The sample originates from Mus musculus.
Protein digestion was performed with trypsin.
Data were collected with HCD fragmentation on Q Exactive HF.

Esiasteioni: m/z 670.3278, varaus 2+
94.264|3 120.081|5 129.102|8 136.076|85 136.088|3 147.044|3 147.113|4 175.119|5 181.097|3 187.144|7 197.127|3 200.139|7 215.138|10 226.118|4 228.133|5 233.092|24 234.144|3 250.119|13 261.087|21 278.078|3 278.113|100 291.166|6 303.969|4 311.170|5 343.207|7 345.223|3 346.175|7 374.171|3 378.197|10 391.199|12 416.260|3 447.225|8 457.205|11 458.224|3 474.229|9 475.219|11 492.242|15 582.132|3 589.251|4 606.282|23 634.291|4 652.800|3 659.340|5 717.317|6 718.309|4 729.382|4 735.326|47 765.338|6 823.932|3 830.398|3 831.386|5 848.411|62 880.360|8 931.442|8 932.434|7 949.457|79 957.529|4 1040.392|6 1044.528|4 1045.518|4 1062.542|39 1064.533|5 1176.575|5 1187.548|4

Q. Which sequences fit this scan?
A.
1. YNLTLENNSGSK: almost certain

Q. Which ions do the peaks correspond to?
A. y1-H2O (129.102), immonium Y (136.076), y1 (147.113), internal-LT-CO (187.144), internal-LT-H2O (197.127), internal-NL-CO (200.139), internal-LT (215.138), internal-NL (228.133), y2 (234.144), a2 (250.119), b2-NH3 (261.087), b2 (278.113), y3 (291.166), b3-NH3 (374.171), y4 (378.197), b3 (391.199), internal-TLEN (458.224), b4-H2O (474.229), b4-NH3 (475.219), b4 (492.242), y6-NH3 (589.251), y6 (606.282), y7-H2O (717.317), y7 (735.326), b7-H2O (830.398), b7-NH3 (831.386), b7 (848.411), y9-H2O (931.442), y9-NH3 (932.434), y9 (949.457), y10-H2O (1044.528), y10-NH3 (1045.518), y10 (1062.542), y11 (1176.575)
Probably mixed in: LSTC[+57.0215]DMC[+57.0215]EVAR (2+), giving y1 (175.119), y3 (345.223), y6 (765.338), y7 (880.360), y8 (1040.392)